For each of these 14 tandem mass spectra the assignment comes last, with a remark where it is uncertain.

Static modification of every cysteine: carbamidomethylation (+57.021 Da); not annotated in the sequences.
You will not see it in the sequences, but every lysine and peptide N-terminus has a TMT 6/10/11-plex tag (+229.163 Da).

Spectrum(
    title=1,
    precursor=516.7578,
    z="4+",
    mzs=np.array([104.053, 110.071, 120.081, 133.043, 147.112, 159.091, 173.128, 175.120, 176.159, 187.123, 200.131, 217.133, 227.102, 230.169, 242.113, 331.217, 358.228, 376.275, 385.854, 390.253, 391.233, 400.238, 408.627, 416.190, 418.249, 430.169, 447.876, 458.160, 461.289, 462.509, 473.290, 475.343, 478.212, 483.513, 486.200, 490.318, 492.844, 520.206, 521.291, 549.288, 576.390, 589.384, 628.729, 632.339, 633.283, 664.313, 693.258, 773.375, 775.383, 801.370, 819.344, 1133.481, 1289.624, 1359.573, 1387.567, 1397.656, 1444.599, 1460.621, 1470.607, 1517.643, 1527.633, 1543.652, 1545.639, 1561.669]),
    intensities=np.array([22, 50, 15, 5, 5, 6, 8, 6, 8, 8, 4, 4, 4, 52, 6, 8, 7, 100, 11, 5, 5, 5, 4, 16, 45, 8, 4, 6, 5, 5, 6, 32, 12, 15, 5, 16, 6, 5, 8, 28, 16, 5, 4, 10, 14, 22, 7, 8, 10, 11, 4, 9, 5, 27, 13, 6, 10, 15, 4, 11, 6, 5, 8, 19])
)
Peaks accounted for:
104.053: Imm-M
120.081: Imm-F
230.169: cleaved tag
331.217: b1
376.275: y1
390.253: a2
400.238: b2-H2O
418.249: b2
475.343: y2
521.291: a3
549.288: b3
576.390: y3
775.383: b5
1289.624: y9
1359.573: a10
1387.567: b10
1470.607: b11-H2O
Best hit: TSMPEFNSPETTVK plus a potassium ion in place of a proton (+37.956 Da), site not determined (90%)

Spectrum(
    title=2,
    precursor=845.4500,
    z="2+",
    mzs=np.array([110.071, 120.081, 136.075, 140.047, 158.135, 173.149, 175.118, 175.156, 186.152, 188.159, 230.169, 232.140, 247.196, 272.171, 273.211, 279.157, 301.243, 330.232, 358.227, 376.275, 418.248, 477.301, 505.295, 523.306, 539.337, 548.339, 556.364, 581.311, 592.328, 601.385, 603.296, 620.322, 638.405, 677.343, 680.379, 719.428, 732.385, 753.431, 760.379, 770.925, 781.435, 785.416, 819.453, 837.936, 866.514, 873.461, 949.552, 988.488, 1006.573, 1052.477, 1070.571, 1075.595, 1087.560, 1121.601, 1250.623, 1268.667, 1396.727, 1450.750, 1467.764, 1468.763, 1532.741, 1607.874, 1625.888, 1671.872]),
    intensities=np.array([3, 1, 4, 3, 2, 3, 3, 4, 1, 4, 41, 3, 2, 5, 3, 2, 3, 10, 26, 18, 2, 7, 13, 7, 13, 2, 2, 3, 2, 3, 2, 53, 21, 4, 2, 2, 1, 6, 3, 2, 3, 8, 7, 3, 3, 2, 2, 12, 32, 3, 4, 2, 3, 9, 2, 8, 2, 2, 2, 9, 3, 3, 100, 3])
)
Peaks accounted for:
120.081: Imm-F
136.075: Imm-Y
230.169: cleaved tag
330.232: a1
358.227: b1
376.275: y1
477.301: a2
505.295: b2
539.337: y2
592.328: a3
603.296: b3-NH3
620.322: b3
638.405: y3
677.343: b4
753.431: y4
760.379: b5-CH4SO
866.514: y5
873.461: b6-CH4SO
949.552: y6-CH4SO
988.488: b7-CH4SO
1006.573: y7-CH4SO
1070.571: y7
1087.560: b8-CH4SO
1121.601: y8-CH4SO
1250.623: b9-CH4SO
1268.667: y9-CH4SO
Best hit: QFN[Deamidated]GM[Oxidation]IDVYK (99%)
Theoretical neutral mass: 1688.8849 Da; Cleavages seen: 9 of 9; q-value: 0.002

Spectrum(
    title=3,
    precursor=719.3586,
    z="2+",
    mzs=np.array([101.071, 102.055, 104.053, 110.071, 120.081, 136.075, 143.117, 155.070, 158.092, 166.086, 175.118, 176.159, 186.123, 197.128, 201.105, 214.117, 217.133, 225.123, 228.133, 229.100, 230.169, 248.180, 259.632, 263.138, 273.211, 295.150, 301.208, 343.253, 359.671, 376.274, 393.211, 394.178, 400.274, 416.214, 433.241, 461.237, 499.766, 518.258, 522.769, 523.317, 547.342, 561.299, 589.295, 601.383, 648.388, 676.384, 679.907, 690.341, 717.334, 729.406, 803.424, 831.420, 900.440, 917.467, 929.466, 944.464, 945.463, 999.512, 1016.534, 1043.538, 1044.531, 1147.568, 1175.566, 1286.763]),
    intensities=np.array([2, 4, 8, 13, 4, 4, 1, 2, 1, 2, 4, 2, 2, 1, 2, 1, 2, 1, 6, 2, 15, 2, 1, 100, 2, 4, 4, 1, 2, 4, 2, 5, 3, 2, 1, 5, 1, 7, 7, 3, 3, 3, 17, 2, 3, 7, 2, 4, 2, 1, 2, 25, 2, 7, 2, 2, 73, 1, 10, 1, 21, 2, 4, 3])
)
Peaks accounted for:
102.055: Imm-E
104.053: Imm-M
120.081: Imm-F
166.086: y1
186.123: internal NV-CO
201.105: internal MP-CO
214.117: internal NV
228.133: internal LN
229.100: internal MP
230.169: cleaved tag
263.138: y2
273.211: a1
301.208: b1
394.178: y3
433.241: a2
461.237: b2
518.258: b3
561.299: a4
589.295: b4
803.424: a6
831.420: b6
917.467: a7
945.463: b7
1016.534: a8
1044.531: b8
1175.566: b9
Best hit: ACGAELNVMPF (99%)
Theoretical neutral mass: 1436.6995 Da; Cleavages seen: 9 of 10; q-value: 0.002

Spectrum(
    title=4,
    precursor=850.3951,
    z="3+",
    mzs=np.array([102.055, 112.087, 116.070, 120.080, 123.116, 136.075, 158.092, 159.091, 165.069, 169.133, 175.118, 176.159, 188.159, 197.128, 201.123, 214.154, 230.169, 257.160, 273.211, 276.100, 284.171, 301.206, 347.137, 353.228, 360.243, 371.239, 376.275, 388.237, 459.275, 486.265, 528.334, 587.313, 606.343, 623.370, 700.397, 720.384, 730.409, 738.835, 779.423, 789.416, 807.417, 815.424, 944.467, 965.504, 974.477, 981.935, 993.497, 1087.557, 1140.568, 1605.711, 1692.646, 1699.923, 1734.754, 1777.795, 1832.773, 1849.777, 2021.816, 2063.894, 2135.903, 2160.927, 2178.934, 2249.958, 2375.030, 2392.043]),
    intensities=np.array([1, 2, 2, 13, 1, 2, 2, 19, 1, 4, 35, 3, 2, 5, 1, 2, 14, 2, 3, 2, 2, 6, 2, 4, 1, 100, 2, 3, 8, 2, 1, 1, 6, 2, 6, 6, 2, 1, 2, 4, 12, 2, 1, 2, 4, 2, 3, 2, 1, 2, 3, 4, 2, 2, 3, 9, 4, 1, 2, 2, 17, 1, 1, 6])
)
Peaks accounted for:
102.055: Imm-E
112.087: Imm-R-NH3
120.080: Imm-F
158.092: y1-NH3
159.091: Imm-W
169.133: internal PV-CO
175.118: y1
197.128: internal PV
230.169: cleaved tag
257.160: y2-NH3
273.211: a1
301.206: b1
353.228: y3-H2O
360.243: a2
371.239: y3
388.237: b2
459.275: b3
486.265: y4
587.313: y5
606.343: b4
700.397: y6
720.384: b5
779.423: a6
807.417: b6
815.424: y7
944.467: y8
965.504: a7
993.497: b7
1140.568: b8
1605.711: b12
1734.754: b13
1849.777: b14
2063.894: b16
2160.927: b17-H2O
2178.934: b17
Best hit: ASAFNSWFENAEEDLTDPVR + a sodium ion in place of a proton (+21.982 Da) (site open) (90%)

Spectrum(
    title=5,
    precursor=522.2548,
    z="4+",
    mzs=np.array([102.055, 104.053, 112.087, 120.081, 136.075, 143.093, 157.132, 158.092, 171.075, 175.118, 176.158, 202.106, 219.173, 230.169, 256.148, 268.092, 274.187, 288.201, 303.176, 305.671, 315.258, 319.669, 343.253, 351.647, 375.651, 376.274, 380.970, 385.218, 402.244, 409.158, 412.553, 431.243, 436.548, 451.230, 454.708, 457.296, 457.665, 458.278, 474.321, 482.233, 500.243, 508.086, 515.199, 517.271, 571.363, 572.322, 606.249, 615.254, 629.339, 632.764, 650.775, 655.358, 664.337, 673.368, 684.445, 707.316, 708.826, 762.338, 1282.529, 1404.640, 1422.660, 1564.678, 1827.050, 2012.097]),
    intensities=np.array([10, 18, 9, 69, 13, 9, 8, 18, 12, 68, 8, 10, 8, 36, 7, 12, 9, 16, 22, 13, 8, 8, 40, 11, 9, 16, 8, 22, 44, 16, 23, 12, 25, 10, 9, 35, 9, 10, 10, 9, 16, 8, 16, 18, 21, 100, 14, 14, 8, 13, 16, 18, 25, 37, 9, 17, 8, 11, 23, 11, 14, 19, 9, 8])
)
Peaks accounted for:
112.087: Imm-R-NH3
120.081: Imm-F
158.092: y1-NH3
175.118: y1
230.169: cleaved tag
288.201: y2
315.258: a1
343.253: b1
385.218: y3-NH3
402.244: y3
409.158: y6^2
457.296: b2
457.665: y7-H2O^2
500.243: y4-NH3
515.199: y8^2
517.271: y4
572.322: b3
606.249: y10-H2O^2
615.254: y10^2
650.775: y11^2
655.358: b4-H2O
664.337: y5
673.368: b4
707.316: y12^2
1282.529: y11-H2O
1404.640: b11-H2O
1422.660: b11
Best hit: LNDTLASIPDDFDNLR with a calcium ion in place of two protons (+37.947 Da); the site is not settled (90%)

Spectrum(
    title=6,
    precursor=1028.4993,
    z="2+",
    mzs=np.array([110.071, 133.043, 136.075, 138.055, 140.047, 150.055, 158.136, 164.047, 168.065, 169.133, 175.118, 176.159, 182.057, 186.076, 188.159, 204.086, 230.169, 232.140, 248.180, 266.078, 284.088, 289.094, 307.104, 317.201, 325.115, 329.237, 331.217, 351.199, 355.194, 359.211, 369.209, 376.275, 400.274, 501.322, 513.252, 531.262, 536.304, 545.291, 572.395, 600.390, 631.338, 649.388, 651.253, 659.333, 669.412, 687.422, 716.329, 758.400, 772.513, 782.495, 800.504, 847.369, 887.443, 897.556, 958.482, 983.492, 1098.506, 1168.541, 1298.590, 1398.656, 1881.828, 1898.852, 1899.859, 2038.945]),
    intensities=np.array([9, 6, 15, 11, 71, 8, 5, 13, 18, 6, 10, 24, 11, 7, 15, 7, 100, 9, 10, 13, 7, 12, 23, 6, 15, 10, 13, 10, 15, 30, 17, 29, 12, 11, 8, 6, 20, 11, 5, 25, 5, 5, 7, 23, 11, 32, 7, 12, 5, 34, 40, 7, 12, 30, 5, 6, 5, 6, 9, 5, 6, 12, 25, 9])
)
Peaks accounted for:
133.043: Imm-C(cam)
230.169: cleaved tag
331.217: a1
359.211: b1
376.275: y1
536.304: y2
545.291: b2
631.338: a3
649.388: y3
659.333: b3
758.400: b4
887.443: b5
958.482: b6
1168.541: y7
Best hit: EWNVEACQCICK isolated at M+1 (99%)
Theoretical neutral mass: 2053.9789 Da; Cleavages seen: 9 of 11; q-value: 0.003

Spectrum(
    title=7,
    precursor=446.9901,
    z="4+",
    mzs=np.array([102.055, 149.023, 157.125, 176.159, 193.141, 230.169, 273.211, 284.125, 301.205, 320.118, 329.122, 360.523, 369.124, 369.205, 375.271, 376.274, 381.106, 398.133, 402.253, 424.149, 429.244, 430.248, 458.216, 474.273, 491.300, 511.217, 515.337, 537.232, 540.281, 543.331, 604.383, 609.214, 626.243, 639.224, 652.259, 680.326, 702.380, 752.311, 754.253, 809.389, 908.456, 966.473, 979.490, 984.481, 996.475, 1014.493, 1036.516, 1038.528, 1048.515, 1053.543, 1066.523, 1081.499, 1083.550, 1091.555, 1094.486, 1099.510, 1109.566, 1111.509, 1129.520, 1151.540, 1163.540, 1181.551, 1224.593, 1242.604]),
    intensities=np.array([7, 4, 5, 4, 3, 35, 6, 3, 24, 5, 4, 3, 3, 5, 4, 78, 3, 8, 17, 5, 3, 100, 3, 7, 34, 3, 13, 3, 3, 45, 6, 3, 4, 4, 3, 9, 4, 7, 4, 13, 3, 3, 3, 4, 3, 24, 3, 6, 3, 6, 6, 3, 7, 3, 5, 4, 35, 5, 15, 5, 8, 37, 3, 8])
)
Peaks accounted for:
102.055: Imm-E
230.169: cleaved tag
273.211: a1
301.205: b1
376.274: y1
402.253: a2
430.248: b2
474.273: y2-NH3
491.300: y2
515.337: a3
543.331: b3
604.383: y3
702.380: y4-NH3
809.389: b5
908.456: b6
979.490: b7
1038.528: a8
1048.515: b8-H2O
1066.523: b8
1111.509: y8-H2O
1129.520: y8
1163.540: b9-H2O
1181.551: b9
1224.593: y9-H2O
1242.604: y9
Best hit: AELIDVASDLDK + a calcium ion in place of two protons (+37.947 Da) (site open) (90%)

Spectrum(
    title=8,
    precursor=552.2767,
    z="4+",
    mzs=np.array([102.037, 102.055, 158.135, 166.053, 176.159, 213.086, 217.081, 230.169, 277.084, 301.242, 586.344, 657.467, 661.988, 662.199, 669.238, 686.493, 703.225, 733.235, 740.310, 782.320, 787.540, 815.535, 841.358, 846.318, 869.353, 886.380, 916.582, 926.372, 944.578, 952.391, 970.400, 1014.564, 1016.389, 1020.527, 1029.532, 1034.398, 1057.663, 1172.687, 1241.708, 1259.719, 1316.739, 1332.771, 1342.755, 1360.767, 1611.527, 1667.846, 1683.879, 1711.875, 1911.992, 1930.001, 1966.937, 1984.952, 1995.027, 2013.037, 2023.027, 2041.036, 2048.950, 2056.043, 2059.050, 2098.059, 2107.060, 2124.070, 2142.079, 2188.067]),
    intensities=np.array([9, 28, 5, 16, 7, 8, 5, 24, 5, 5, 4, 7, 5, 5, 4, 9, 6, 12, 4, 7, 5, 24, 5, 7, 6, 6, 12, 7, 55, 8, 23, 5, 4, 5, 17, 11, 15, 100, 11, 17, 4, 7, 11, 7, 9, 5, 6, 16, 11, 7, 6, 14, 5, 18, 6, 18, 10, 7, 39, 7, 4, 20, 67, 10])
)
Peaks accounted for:
102.055: Imm-E
166.053: y1
217.081: internal SE
230.169: cleaved tag
277.084: y2-H2O
301.242: a1
662.199: y5
669.238: y6-CH4SO
686.493: b2
733.235: y6
782.320: y7-CH4SO
787.540: a3
815.535: b3
846.318: y7
916.582: a4
944.578: b4
970.400: y9-CH4SO
1016.389: y9-H2O
1034.398: y9
1057.663: b5
1172.687: b6
1241.708: b7-H2O
1259.719: b7
1332.771: a8
1342.755: b8-H2O
1360.767: b8
1683.879: a11
1711.875: b11
1911.992: b13
2013.037: a14
2023.027: b14-H2O
2041.036: b14
Best hit: VKEELDSTLAELSEM[Oxidation] and a calcium ion in place of two protons (+37.947 Da), position not fixed by the fragments (90%)

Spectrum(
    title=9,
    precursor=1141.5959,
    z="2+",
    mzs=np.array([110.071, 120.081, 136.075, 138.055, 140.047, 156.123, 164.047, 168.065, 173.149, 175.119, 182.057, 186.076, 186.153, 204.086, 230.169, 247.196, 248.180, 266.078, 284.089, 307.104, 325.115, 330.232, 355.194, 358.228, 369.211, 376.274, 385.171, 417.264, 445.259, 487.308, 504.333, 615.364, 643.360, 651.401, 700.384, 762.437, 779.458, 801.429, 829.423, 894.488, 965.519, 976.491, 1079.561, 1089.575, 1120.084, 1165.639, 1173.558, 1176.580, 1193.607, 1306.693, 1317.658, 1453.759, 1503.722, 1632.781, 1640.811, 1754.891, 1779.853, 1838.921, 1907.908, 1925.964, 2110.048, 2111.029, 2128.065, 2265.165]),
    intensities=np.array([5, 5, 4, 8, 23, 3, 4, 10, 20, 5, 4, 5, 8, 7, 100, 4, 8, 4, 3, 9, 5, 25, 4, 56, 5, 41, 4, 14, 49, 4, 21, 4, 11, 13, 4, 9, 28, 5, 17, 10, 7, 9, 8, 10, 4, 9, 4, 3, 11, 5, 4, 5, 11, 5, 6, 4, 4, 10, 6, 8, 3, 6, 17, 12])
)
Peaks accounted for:
120.081: Imm-F
230.169: cleaved tag
330.232: a1
358.228: b1
376.274: y1
385.171: internal PTGE
417.264: a2
445.259: b2
487.308: y2-NH3
504.333: y2
615.364: a4
643.360: b4
651.401: y3
700.384: b5
762.437: y4-NH3
779.458: y4
801.429: a6
829.423: b6
894.488: y5
965.519: y6
976.491: b7
1079.561: y7
1089.575: b8
1176.580: y8-NH3
1193.607: y8
1306.693: y9
1317.658: b10
1453.759: y10
1503.722: b12
Best hit: QSPTGEFLNNADQFQK (99%)
Theoretical neutral mass: 2281.1745 Da; Cleavages seen: 14 of 15; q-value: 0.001

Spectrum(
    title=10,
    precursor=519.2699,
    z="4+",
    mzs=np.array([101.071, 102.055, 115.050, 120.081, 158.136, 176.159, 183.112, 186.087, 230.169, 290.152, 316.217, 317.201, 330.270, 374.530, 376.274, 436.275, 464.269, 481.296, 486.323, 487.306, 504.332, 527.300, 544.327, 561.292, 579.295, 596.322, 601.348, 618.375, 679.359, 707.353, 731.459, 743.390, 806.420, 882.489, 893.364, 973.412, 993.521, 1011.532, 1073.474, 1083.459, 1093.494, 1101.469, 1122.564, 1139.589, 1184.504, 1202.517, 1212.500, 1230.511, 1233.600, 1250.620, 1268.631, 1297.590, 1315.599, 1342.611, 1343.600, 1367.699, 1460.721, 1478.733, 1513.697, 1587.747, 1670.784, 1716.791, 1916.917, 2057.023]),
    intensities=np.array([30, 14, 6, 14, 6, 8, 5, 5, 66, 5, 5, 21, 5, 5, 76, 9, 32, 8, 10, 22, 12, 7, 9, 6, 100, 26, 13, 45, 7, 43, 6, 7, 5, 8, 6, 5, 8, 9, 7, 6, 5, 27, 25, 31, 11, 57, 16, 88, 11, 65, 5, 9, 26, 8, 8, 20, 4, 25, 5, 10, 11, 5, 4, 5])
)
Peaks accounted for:
101.071: Imm-Q
102.055: Imm-E
115.050: internal GG
120.081: Imm-F
186.087: internal GQ
230.169: cleaved tag
317.201: b1
376.274: y1
436.275: a2
464.269: b2
486.323: y2-H2O
504.332: y2
544.327: y3-NH3
579.295: b3
601.348: y4-NH3
618.375: y4
679.359: a4
707.353: b4
731.459: y5
806.420: b5
973.412: b6
1073.474: a7
1083.459: b7-H2O
1101.469: b7
1202.517: a8
1212.500: b8-H2O
1230.511: b8
1250.620: y9-H2O
1268.631: y9
1315.599: a9
1343.600: b9
1367.699: y10
1478.733: y11-NH3
1513.697: b11
Best hit: SFDQVEQEILGGQK with a calcium ion in place of two protons (+37.947 Da); the site is not settled (90%)

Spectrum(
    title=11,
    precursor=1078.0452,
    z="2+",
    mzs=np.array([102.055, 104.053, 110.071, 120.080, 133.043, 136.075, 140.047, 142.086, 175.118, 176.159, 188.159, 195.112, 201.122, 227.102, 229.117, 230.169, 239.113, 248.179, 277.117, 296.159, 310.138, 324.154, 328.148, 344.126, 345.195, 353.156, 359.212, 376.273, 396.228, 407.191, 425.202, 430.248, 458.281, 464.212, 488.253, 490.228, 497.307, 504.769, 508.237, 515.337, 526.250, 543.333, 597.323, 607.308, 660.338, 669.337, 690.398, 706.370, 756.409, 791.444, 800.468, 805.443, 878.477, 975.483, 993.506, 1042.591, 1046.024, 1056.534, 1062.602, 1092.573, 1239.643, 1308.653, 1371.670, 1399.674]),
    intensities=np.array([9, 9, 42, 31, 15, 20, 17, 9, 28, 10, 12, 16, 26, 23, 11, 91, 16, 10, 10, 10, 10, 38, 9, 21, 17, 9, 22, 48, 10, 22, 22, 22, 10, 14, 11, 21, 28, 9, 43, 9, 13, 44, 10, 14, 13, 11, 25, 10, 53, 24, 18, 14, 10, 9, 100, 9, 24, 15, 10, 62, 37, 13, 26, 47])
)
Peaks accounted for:
102.055: Imm-E
120.080: Imm-F
133.043: Imm-C(cam)
230.169: cleaved tag
310.138: internal PET-H2O
324.154: internal PPE
328.148: internal PET
359.212: b1
425.202: internal PPET
430.248: b2
515.337: a3
526.250: internal PPETT
543.333: b3
690.398: b4
756.409: y7
791.444: b5
878.477: b6
993.506: b7
1092.573: b8
1239.643: b9
1371.670: a10
1399.674: b10
Best hit: EAIFTSDVFCPPETTVL (99%)
Theoretical neutral mass: 2154.0758 Da; Cleavages seen: 10 of 16; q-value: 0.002

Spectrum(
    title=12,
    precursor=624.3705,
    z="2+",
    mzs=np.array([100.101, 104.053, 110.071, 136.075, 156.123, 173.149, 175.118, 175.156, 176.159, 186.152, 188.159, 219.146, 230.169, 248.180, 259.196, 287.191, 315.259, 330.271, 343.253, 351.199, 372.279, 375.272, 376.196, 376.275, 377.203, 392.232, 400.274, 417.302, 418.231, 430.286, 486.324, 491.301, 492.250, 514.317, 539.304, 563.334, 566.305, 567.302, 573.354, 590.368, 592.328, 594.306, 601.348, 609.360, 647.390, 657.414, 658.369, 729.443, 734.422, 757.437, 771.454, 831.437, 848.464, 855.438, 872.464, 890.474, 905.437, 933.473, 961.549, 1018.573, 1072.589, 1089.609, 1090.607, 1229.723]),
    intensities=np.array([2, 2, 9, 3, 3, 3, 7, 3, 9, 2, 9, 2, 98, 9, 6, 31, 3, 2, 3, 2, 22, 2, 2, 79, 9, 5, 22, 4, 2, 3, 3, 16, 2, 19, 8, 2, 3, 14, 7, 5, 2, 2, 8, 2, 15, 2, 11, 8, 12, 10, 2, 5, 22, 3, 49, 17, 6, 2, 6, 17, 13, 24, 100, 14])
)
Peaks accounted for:
230.169: cleaved tag
259.196: a1
287.191: b1
372.279: a2
376.275: y1
400.274: b2
486.324: a3
491.301: y2
514.317: b3
573.354: a4
590.368: y3
601.348: b4
647.390: y4
658.369: b5
729.443: a6
734.422: y5
757.437: b6
831.437: y6-NH3
848.464: y6
855.438: b7-NH3
872.464: b7
961.549: y7
Best hit: GINSGVDK (99%)
Theoretical neutral mass: 1246.7287 Da; Cleavages seen: 7 of 7; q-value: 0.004

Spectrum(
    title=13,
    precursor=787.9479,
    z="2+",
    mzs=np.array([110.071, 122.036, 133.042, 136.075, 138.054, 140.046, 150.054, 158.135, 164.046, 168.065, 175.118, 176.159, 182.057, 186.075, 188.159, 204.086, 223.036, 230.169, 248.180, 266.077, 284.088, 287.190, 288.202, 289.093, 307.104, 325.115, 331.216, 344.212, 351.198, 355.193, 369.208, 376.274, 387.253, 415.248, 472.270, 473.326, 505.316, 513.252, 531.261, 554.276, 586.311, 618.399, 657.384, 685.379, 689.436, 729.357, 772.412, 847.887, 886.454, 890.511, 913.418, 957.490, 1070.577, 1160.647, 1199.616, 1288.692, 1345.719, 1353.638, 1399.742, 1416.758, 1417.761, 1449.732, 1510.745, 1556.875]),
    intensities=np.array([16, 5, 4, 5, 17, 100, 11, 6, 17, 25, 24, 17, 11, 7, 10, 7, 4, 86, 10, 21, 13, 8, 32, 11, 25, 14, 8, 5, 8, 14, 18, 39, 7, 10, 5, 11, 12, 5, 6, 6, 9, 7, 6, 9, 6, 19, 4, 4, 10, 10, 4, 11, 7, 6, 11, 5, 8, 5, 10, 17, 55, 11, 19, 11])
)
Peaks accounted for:
230.169: cleaved tag
287.190: b1
344.212: b2
376.274: y1
387.253: a3
415.248: b3
472.270: b4
505.316: y2
586.311: b6
618.399: y3
657.384: a7
685.379: b7
689.436: y4
772.412: b8
886.454: b9
890.511: y6
957.490: b10
1070.577: b11
1160.647: y10
1199.616: b12
1288.692: y12
Best hit: GGAGGGVSNALEK (99%)
Theoretical neutral mass: 1573.8830 Da; Cleavages seen: 11 of 12; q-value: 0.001

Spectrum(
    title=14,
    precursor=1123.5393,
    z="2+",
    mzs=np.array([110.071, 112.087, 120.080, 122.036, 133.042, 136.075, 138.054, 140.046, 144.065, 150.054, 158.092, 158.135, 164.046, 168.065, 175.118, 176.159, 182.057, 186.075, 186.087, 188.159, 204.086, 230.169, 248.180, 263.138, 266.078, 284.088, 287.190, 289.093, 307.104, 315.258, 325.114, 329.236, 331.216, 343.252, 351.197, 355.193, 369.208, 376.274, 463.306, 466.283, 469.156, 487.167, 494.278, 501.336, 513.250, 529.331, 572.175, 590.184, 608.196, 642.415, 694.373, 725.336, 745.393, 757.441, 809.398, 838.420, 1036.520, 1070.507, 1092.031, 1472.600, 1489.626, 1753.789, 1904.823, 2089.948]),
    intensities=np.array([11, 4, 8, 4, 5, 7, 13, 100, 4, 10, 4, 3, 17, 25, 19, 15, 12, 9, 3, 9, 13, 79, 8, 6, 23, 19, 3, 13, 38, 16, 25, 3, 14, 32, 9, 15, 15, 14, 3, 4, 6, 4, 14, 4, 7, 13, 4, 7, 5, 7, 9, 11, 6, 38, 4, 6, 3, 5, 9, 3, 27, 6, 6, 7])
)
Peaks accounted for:
112.087: Imm-R-NH3
133.042: Imm-C(cam)
158.092: y1-NH3
175.118: y1
230.169: cleaved tag
315.258: a1
343.252: b1
501.336: a2
529.331: b2
642.415: b3
745.393: y7
757.441: b4
1472.600: y13-NH3
1489.626: y13
Best hit: IWLDPNECN[Deamidated]EIANANSR (55%); or IWLDPN[Deamidated]ECNEIANANSR (15%); or something else (30%)
Same sequence; the site is what is uncertain.

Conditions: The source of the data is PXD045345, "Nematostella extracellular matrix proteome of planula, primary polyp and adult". Taxonomy: Nematostella vectensis. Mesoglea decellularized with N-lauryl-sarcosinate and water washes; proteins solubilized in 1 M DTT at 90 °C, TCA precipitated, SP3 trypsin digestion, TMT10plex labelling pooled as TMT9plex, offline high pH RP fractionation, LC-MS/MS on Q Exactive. Proteolytic enzyme: trypsin. The mass spectrometer used for acquisition was Q Exactive.